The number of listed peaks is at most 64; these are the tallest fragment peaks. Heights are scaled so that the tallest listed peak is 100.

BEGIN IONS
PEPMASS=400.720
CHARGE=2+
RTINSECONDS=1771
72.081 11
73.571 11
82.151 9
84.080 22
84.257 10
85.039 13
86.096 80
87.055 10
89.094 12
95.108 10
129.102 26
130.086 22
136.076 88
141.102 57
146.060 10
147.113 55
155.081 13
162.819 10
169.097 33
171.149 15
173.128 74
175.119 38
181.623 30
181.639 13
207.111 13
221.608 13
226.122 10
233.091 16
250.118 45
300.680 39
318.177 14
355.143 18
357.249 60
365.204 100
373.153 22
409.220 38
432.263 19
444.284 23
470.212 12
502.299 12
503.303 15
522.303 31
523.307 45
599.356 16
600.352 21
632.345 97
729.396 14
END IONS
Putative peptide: APGMSPLK (prob. 98%)
Modified residues: none
Chemical formula: C35H61N9O10S
Theoretical neutral mass: 799.4262 Da
Intensity explained: 46%
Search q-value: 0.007
Residues the ladder does not order: P6-L7
Assignments:
365.204,y7^2
632.345,y6
86.096,L/I immonium
357.249,y3
141.102,a2
147.113,y1
169.097,b2
129.102,y1-H2O
444.284,y4
84.080,K-NH3 immonium
130.086,y1-NH3
373.153,internal PGMS
729.396,y7
155.081,internal PG
226.122,b3

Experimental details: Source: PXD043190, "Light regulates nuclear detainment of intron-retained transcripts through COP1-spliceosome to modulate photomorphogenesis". Taxonomy: Arabidopsis thaliana. Conditions of this sample: genotype: DCS1 overexpression (YFP tag); treatment: immunoprecipitation bait DCS1 (YFP tag). The proteins were cleaved with trypsin. Mass spectrometer: Orbitrap Fusion. Fragmentation method: HCD.